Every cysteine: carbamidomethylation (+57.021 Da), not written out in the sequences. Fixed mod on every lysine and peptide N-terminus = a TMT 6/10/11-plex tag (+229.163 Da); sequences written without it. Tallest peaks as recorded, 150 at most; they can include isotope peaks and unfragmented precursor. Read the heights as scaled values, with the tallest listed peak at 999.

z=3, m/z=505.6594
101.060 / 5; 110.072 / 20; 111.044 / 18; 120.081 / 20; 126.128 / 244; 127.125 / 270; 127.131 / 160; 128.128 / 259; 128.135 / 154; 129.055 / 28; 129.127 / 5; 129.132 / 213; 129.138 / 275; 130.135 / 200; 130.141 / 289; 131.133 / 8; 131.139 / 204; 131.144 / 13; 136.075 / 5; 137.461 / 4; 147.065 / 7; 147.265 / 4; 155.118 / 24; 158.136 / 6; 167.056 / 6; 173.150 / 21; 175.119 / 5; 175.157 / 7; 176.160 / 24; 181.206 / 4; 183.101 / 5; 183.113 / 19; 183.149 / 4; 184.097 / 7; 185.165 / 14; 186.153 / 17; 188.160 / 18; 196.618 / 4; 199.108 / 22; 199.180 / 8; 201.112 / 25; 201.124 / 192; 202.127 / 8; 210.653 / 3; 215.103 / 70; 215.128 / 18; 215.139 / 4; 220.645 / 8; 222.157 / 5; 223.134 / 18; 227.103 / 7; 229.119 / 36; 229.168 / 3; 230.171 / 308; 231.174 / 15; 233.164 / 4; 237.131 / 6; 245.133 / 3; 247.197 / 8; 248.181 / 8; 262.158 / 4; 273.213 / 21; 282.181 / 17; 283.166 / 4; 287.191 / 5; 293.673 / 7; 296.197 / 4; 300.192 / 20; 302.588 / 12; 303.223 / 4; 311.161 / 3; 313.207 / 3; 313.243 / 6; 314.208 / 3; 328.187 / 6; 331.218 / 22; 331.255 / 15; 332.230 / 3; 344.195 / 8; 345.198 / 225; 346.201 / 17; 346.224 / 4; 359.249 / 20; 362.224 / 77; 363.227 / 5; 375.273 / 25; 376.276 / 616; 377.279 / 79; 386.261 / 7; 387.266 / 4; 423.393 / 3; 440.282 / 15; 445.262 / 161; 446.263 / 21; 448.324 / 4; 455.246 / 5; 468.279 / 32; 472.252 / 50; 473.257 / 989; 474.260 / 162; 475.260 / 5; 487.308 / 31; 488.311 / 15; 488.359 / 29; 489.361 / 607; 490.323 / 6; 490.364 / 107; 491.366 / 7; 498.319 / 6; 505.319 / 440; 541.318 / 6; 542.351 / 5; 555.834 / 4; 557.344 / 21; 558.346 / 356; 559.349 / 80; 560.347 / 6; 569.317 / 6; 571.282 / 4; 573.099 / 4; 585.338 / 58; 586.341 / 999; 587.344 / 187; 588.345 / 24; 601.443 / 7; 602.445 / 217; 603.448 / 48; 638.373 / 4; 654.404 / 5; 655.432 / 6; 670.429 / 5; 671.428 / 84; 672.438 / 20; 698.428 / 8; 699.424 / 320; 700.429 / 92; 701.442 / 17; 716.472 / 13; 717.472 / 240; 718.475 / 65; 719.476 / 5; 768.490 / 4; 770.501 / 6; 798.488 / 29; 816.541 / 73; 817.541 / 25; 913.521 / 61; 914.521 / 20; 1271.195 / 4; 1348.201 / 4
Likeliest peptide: DQLIVDLLK
Estimated confidence: secure, 99%
Mods: only the fixed ones
Calculated monoisotopic mass: 1513.9485 Da
Precursor error: +5.2 ppm
Explained intensity: 85%
Protein match: L-lactate dehydrogenase (Ldha, Q3THB4)
Taxon: Mus musculus
Residues the ladder does not order: none
Interpreted peaks:
y(1) 376.276
y(2) 489.361
y(3) 602.445
y(4) 717.472
y(5) 816.541
b(1) 345.198
b(2) 473.257
b(3) 586.341
b(4) 699.424
b(5) 798.488
b(6) 913.521
y(1)-NH3 359.249
b(2)-H2O 455.246
b(3)-NH3 569.317
a(2) 445.262
a(3) 558.346
a(4) 671.428
a(5) 770.501
int DL-CO 201.124
int VD 215.103
int DL 229.119
int IVD 328.187
intact tag 230.171
reporter 126.128
reporter 127.125
reporter 127.131
reporter 128.128
reporter 128.135
reporter 129.127
reporter 129.132
reporter 129.138
reporter 130.135
reporter 130.141
reporter 131.133
reporter 131.139
reporter 131.144
int DL-CO 13C 202.127
intact tag 13C 231.174
b(1) 13C 346.201
y(1) 13C 377.279
a(2) 13C 446.263
b(2) 13C 474.260
b(2) 13C2 475.260
y(2) 13C 490.364
y(2) 13C2 491.366
a(3) 13C 559.349
b(3) 13C 587.344
b(3) 13C2 588.345
y(3) 13C 603.448
a(4) 13C 672.438
b(4) 13C 700.429
y(4) 13C 718.475
y(4) 13C2 719.476
y(5) 13C 817.541
b(6) 13C 914.521

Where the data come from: The sample material stems from Mus musculus. Sample details: material: skeletal muscle. The protein sample was treated with trypsin for digestion. Instrument for these spectra: Q Exactive HF.